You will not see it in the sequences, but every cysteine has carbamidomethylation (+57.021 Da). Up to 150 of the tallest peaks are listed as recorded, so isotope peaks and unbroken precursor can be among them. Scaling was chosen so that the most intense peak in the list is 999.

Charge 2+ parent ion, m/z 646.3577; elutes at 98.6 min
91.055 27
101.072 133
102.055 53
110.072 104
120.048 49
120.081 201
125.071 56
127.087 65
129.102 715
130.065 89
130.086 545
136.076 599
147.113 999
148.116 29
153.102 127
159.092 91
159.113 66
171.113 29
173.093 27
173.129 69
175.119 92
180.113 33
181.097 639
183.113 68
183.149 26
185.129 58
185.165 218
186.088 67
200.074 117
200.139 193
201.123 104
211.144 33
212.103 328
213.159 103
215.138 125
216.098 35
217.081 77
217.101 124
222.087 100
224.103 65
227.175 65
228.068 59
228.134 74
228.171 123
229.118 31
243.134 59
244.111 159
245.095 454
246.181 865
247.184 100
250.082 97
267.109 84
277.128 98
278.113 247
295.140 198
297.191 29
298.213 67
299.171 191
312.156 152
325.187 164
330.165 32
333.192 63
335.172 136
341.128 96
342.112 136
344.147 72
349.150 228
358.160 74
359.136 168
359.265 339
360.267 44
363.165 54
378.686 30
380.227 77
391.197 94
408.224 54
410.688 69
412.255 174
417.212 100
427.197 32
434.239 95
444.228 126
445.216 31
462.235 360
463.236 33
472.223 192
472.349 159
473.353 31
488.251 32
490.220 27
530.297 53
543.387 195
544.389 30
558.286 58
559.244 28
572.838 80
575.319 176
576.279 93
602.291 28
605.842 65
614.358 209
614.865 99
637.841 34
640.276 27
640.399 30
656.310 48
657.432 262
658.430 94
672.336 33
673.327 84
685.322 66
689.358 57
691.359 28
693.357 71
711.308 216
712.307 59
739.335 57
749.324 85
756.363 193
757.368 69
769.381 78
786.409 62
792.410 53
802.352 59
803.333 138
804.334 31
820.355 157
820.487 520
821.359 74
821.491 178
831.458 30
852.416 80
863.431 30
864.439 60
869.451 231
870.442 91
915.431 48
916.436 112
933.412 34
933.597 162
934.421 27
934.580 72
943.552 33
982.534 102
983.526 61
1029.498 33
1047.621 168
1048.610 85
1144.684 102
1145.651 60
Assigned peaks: 147.113 -> y1 | 246.181 -> y2 | 129.102 -> y1-H2O | 181.097 -> b2-CH4SO | 136.076 -> imm(Y) | 130.086 -> y1-NH3 | 820.487 -> y7 | 245.095 -> b2 | 462.235 -> IYNA internal | 359.265 -> y3 | 657.432 -> y6 | 869.451 -> b8-CH4SO | 349.150 -> YNA internal | 614.358 -> parent-CH4SO^2+ | 295.140 -> b3-CH4SO | 543.387 -> y5 | 756.363 -> b7-CH4SO | 472.223 -> b4 | 299.171 -> NAL internal | 821.491 -> y7 isotope | 412.255 -> NALI internal | 1047.621 -> y9 | 359.136 -> b3 | 325.187 -> PNI internal | 472.349 -> y4 | 820.355 -> b7 | 803.333 -> b7-NH3 | 342.112 -> b3-NH3 | 444.228 -> a4 | 217.101 -> a2 | 228.171 -> y2-H2O | 916.436 -> b8-NH3 | 1144.684 -> y10 | 982.534 -> b9-CH4SO | 247.184 -> y2 isotope | 614.865 -> parent-CH4SO^2+ isotope | 341.128 -> b3-H2O | 658.430 -> y6 isotope | 391.197 -> NIY internal | 749.324 -> b6 | 673.327 -> PNIYNA internal | 572.838 -> y10^2+ | 821.359 -> b7 isotope | 757.368 -> b7-CH4SO isotope | 298.213 -> ALI internal | 802.352 -> b7-H2O | 408.224 -> b4-CH4SO | 120.048 -> a1 | 915.431 -> b8-H2O | 360.267 -> y3 isotope | 637.841 -> parent-NH3^2+ | 463.236 -> IYNA internal isotope | 1029.498 -> b9-NH3 | 488.251 -> PNIY internal | 804.334 -> b7-NH3 isotope | 473.353 -> y4 isotope | 544.389 -> y5 isotope | 640.399 -> y6-NH3 | 148.116 -> y1 isotope | 602.291 -> PNIYN internal
Best match: M[Oxidation]PNIYNALIVK (firm, 99%)
Formula: C59H98N14O16S
Calculated mass: 1290.7006 Da
Bond coverage: 10 of 10
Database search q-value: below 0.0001
Organism: Glycine max
Order taken from the database: none

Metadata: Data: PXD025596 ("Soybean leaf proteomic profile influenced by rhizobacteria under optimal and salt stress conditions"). Sample from Glycine max. Recorded for this sample: material: leaf; setting: growth chamber, vermiculite; time: 28 days after planting. Digestion: trypsin. The spectra were recorded on Q Exactive HF.